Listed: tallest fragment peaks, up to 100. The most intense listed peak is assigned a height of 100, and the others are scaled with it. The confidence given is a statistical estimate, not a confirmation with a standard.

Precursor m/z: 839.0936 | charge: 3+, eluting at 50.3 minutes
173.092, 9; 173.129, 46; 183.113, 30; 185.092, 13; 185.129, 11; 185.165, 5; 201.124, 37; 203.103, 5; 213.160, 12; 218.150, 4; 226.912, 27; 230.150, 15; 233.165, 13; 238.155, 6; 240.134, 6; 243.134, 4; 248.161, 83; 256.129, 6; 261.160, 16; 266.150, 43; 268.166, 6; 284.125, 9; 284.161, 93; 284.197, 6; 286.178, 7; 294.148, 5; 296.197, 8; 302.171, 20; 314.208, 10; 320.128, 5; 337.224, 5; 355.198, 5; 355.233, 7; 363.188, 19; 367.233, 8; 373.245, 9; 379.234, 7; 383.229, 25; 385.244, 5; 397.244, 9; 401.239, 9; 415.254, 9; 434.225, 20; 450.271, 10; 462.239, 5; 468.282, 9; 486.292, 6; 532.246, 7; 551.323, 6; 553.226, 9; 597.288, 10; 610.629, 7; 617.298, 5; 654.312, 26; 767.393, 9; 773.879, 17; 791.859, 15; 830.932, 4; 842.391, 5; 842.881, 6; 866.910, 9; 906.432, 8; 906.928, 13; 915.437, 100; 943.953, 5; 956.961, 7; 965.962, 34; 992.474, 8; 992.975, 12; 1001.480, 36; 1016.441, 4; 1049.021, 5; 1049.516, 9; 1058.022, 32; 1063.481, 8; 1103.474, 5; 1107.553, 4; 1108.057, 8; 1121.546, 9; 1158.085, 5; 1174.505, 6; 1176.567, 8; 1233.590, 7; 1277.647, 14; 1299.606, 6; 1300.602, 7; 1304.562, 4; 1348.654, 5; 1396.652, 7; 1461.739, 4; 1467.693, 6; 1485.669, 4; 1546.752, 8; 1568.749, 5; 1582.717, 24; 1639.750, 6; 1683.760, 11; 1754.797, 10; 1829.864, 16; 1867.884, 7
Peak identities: [(248.16, "y2 +TK"), (363.19, "y3 +D"), (434.23, "y4 +A"), (597.29, "y5 +Y"), (654.31, "y6 +G"), (767.39, "y7 +I"), (1121.55, "y10 +PQE"), (1277.65, "y11 +R"), (1546.75, "y14 +GPD"), (773.88, "y14++"), (866.91, "y16++ +GQ[+0.9840]"), (1829.86, "y17 +P"), (915.44, "y17++"), (965.96, "y18++ +T"), (1001.48, "y19++ +A"), (1058.02, "y20++ +L"), (1107.55, "y21++ +V"), (1158.09, "y22++ +T"), (201.12, "b2 +VT"), (302.17, "b3 +T"), (401.24, "b4 +V"), (230.15, "y2-H2O"), (173.09, "y3-H2O++"), (906.43, "y17-H2O++"), (906.93, "y17-NH3++"), (956.96, "y18-H2O++"), (992.47, "y19-H2O++"), (992.98, "y19-NH3++"), (1049.02, "y20-H2O++"), (1049.52, "y20-NH3++"), (183.11, "b2-H2O"), (284.16, "b3-H2O"), (383.23, "b4-H2O"), (1176.57, "b23-NH3++"), (173.13, "a2"), (373.25, "a4"), (185.09, "int. TT-H2O"), (185.13, "int. LA"), (185.17, "int. VL-CO"), (203.10, "int. TT"), (213.16, "int. VL"), (243.13, "int. EI"), (256.13, "int. TPG"), (268.17, "int. LAT-H2O"), (284.13, "int. PGQ[+0.9840]"), (284.20, "int. VLA"), (286.18, "int. LAT"), (296.20, "int. TVL-H2O"), (314.21, "int. TVL"), (385.24, "int. TVLA"), (415.25, "int. TTVL"), (553.23, "int. PGQ[+0.9840]GPD"), (1108.06, "y21++ iso1")]
Rank 1: VTTVLATPGQ[+0.9840]GPDRPQEIGYADTK
Certainty: 98%
PTMs: deamidation on Q10
Mass error: -0.5 ppm
Bonds covered: 16 of 23
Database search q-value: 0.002
Stretches of unproven order: V1-T2, G9-Q10, G11-D13, P15-E17, T23-K24

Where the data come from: Sample origin: Doryteuthis pealeii. The protein sample was treated with trypsin for digestion. MS instrument: Orbitrap Exploris 480 | fragmentation: HCD.